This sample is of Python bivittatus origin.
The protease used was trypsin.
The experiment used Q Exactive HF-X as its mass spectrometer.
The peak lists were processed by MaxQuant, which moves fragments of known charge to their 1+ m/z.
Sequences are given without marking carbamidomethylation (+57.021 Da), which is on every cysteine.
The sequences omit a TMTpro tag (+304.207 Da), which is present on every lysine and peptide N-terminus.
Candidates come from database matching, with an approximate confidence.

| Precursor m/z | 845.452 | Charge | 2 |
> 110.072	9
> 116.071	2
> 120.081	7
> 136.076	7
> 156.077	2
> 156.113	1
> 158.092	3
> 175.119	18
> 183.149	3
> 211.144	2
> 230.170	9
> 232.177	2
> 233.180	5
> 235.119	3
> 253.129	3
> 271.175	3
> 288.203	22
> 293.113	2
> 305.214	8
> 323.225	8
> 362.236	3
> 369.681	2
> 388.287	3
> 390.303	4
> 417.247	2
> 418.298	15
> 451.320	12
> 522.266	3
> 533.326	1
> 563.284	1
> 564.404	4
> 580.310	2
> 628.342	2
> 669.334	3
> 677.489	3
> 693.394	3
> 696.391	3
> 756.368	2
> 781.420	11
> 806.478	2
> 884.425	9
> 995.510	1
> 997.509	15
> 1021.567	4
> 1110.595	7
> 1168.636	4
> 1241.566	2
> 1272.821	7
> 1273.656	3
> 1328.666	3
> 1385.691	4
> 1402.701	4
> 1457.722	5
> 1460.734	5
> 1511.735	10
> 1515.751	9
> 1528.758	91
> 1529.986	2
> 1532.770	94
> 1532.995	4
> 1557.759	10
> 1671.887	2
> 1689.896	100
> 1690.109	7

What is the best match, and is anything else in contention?
1. GCFSQLLYEIR | 99%

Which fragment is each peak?
1689.896  prec
288.203  y2
175.119  y1
997.509  b6
884.425  b5
305.214  whole tag
1110.595  b7
136.076  imm(Y)
120.081  imm(F)
1402.701  b9
1021.567  y8
1168.636  y9
1328.666  y10
362.236  b1
271.175  y2-NH3
522.266  b2
693.394  y5
669.334  b3
158.092  y1-NH3
1273.656  b8
756.368  b4
417.247  y3
580.310  y4
806.478  y6
563.284  y4-NH3